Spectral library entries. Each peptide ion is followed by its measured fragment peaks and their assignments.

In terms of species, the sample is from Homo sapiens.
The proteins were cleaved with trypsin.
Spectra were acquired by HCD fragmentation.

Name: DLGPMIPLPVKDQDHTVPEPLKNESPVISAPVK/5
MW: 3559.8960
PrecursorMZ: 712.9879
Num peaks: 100
113.211 4
114.422 5
119.657 4
127.087 12
129.102 18 y1-H2O
147.113 8 y1
150.228 4
155.082 17
169.134 9
179.302 4
183.113 12
183.149 29
193.980 4
197.128 6
201.106 6
201.123 100 a2
211.144 12
217.136 7
227.102 6
229.101 21
229.118 31 b2
235.557 4
236.047 4
242.173 6
244.092 4
249.162 4
274.335 4
280.164 5
286.122 39 int(GPM)
286.139 9 b3
322.209 4
339.237 4 int(PLK)
342.184 10 int(PMI)
343.234 19 y3
357.990 4
371.211 21
399.205 5 int(LGPM)
399.794 4
407.262 6 int(PLPV)
409.454 4
414.268 5 y4
444.095 4
485.582 4
494.278 6
501.304 19 y5
503.017 4
528.280 4
575.185 4
614.384 8 y6
621.380 4
669.355 4 int(PLKNES)
691.110 4
728.869 7
739.935 21 y14(2+)
772.144 4
777.912 4
778.044 5
810.510 20 y8
834.446 5
843.445 4 y23(3+)
852.978 29 y16(2+)
876.459 7 y24(3+)
895.447 5
897.530 10 y9
908.822 18 y25(3+)
932.423 4
940.490 5
947.175 4
951.367 4
978.858 11 y27(3+)
983.026 5
997.967 5
1020.513 15
1022.547 5
1026.571 7 y10
1048.000 4
1055.129 4
1058.753 4
1063.536 4
1131.560 5
1140.622 21 y11
1163.478 4
1170.624 7
1189.628 4
1201.106 8
1213.431 4
1230.621 11
1237.557 4
1265.160 6
1362.712 11 y25(2+)
1440.005 5
1456.730 5
1534.438 5
1606.601 7
1618.527 5
1757.919 4 b16
1807.216 4
1926.925 6
1946.748 4
1999.853 5
How sure: 0.99